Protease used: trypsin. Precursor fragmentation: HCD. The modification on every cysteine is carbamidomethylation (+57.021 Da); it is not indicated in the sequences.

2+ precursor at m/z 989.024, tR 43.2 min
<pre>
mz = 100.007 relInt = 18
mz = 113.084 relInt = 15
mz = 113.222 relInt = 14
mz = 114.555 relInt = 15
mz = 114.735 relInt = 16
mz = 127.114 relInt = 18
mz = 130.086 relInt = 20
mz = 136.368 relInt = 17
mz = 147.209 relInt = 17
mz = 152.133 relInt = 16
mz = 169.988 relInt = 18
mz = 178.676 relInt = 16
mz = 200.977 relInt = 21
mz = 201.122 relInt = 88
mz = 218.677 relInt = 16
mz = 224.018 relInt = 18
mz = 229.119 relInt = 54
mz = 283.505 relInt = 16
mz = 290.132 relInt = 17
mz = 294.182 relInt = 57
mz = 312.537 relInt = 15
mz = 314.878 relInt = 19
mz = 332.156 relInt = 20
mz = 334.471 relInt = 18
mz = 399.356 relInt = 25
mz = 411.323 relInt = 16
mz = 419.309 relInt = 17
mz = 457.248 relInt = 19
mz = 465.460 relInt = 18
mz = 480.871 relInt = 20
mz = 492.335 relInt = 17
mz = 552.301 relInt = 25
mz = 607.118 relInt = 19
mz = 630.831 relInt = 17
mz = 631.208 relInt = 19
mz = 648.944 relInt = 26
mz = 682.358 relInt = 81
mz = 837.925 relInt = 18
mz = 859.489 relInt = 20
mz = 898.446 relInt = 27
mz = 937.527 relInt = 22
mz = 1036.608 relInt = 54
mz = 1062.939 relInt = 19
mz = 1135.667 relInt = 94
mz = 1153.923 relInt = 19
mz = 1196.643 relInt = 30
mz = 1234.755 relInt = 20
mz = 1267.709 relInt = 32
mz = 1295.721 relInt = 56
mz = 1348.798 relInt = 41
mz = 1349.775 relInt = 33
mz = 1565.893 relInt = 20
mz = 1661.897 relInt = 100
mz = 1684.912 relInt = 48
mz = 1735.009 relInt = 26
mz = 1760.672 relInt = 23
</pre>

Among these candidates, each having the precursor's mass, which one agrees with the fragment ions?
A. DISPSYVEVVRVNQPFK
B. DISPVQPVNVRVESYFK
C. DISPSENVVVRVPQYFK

Selected: C, DISPSENVVVRVPQYFK. Matched b and y ion counts: 3 for A, 4 for B and 12 for C.

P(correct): 99%
Fragment matches: y1-NH3+ = 130.086 | a2+ = 201.122 | b2+ = 229.119 | y2+ = 294.182 | y3+ = 457.248 | y5+ = 682.358 | y7+ = 937.527 | y8+ = 1036.608 | y9+ = 1135.667 | b11+ = 1196.643 | y10+ = 1234.755 | a12+ = 1267.709 | b12+ = 1295.721 | y11+ = 1348.798 | y14+ = 1661.897